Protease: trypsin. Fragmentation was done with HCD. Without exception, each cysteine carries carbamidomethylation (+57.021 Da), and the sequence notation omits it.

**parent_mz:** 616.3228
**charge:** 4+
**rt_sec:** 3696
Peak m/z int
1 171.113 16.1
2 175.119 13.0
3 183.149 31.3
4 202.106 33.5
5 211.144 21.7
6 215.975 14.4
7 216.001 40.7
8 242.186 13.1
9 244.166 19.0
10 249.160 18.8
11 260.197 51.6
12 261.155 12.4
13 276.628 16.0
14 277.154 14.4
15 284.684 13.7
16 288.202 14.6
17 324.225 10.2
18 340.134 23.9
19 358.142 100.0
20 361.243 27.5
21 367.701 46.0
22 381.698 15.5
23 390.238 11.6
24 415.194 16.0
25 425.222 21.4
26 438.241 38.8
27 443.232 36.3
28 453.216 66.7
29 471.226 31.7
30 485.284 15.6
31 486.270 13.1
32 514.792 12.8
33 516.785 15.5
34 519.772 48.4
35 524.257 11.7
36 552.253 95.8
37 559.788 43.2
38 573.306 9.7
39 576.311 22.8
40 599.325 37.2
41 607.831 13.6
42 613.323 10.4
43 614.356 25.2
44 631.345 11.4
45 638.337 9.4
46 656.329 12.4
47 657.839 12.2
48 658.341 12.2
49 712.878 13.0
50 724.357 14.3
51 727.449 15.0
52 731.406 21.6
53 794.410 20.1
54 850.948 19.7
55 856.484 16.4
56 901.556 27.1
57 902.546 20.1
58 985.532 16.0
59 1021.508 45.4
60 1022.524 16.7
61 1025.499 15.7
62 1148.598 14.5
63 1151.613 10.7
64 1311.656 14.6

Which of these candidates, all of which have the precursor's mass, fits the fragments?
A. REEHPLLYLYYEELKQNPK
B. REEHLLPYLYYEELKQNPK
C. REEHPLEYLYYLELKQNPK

Answer A: REEHPLLYLYYEELKQNPK. Matching the b and y ions to the spectrum gives 21 for A, 19 for B and 11 for C.

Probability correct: 0.99
Matched peaks:
244.17 y_2
276.63 b_4++
324.23 internal PLL
381.70 b_6++
390.24 internal LLY
415.19 b_3
438.24 b_7++
486.27 y_4
519.77 b_8++
524.26 a_4
552.25 b_4
576.31 b_9++
614.36 y_5
656.33 y_10++
657.84 b_10++
658.34 b_10++ 13C
712.88 y_11++
727.45 y_6
794.41 y_12++
850.95 y_13++
856.48 y_7
985.53 y_8
1021.51 b_8-NH3
1148.60 y_9
1151.61 b_9
1311.66 y_10